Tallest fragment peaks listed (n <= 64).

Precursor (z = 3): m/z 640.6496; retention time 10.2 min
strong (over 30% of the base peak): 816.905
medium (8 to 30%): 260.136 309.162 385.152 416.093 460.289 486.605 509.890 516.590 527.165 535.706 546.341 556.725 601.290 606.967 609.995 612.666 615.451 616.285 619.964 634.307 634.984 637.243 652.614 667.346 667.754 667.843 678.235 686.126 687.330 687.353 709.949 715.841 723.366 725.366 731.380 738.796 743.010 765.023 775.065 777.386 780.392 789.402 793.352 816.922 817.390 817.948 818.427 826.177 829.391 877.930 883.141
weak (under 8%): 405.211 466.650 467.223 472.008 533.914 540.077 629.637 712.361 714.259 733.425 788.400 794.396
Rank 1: TWGNQEFEQSKRKNPA
Conf.: fairly high
Theoretical neutral mass: 1918.9286 Da
Intensity explained: 26%
Cleavages seen: 5 of 15
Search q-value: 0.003
Taxon: Mus musculus
Neutral mass: 1918.927 Da
Order taken from the database: E6-A16
Fragment assignments: 667.346 -> y11²⁺; 731.380 -> y12²⁺; 788.400 -> y13²⁺; 816.905 -> y14²⁺; 606.967 -> y15³⁺; 260.136 -> a2; 634.984 -> parent-NH3³⁺; 667.843 -> y11²⁺ iso1

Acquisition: The sample derives from Mus musculus. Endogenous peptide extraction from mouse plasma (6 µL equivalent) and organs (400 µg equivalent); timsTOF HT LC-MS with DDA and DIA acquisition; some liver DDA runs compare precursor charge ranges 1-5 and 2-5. Experimental condition: material: pancreas; extract: endogenous peptide extract. The experiment did not involve protease digestion of the sample. The measurements were made on timsTOF HT.